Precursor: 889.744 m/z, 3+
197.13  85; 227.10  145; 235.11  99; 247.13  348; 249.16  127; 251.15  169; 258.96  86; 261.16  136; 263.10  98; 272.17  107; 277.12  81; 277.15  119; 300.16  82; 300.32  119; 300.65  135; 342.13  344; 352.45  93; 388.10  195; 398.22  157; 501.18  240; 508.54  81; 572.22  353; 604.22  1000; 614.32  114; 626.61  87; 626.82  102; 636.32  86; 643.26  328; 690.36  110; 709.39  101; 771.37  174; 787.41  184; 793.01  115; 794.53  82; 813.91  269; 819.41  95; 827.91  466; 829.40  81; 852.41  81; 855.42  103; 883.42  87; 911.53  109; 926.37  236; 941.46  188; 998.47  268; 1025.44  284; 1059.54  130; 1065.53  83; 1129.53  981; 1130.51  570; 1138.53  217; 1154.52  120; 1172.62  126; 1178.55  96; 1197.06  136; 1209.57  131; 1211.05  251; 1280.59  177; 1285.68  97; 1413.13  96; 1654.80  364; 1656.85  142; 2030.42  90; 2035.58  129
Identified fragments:
y2 247.13
int(PED) 342.13
int(PEDFD) 604.22
b13^2 771.37
b14-17^2 819.41
b14^2 827.91
b17^2 998.47
b19^2 1129.53
b20^2 1211.05
b14 1654.80
First choice: FGFEENKIDRTFGIPEDFDYID
Probability: 0.60
Runners-up: n/a
Measured neutral mass: 2666.210 Da

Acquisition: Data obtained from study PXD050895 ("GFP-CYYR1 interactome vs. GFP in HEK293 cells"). The sample originates from Homo sapiens. Experimental condition: strain: HEK293; material: cell lysate; extract: GFP-Trap affinity pull-down. The sample was digested using trypsin. Fragmentation was carried out by HCD, with Q Exactive HF-X as the instrument.